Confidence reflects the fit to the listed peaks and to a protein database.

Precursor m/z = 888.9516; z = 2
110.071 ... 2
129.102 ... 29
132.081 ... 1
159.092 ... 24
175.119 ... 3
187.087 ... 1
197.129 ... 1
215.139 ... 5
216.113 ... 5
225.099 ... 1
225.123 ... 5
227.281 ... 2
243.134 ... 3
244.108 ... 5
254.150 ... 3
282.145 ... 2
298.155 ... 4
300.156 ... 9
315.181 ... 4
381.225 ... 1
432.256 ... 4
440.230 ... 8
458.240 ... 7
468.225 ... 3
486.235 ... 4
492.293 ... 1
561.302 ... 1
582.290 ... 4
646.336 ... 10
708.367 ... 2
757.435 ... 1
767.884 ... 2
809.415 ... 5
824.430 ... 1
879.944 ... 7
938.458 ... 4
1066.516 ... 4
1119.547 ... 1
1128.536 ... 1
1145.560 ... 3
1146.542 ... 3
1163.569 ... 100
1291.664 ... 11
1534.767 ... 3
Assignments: 175.119 is y1 +R | 432.256 is y4 +SGI | 561.302 is y5 +E | 708.367 is y6 +F | 809.415 is y7 +T | 938.458 is y8 +E | 1066.516 is y9 +Q | 1163.569 is y10 +P | 582.290 is y10++ | 1291.664 is y11 +K | 646.336 is y11++ | 1534.767 is y13 +GW | 767.884 is y13++ | 824.430 is y14++ +L | 243.134 is b2 +EL | 300.156 is b3 +G | 486.235 is b4 +W | 1145.560 is y10-H2O | 1146.542 is y10-NH3 | 225.123 is b2-H2O | 282.145 is b3-H2O | 468.225 is b4-H2O | 215.139 is a2 | 458.240 is a4 | 879.944 is parent-H2O++ | 216.113 is int. GW-CO | 244.108 is int. GW | 315.181 is int. WK | 159.092 is imm W
What it could be:
- ELGWKPQETFESGIR (confidence 0.99)
Chemical formula: C80H121N21O25
Theoretical neutral mass: 1775.8842 Da
Error: +2.5 ppm
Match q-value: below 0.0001
Measured neutral mass: 1775.889 Da

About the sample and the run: Protease for the digest: trypsin. Frag. method: HCD.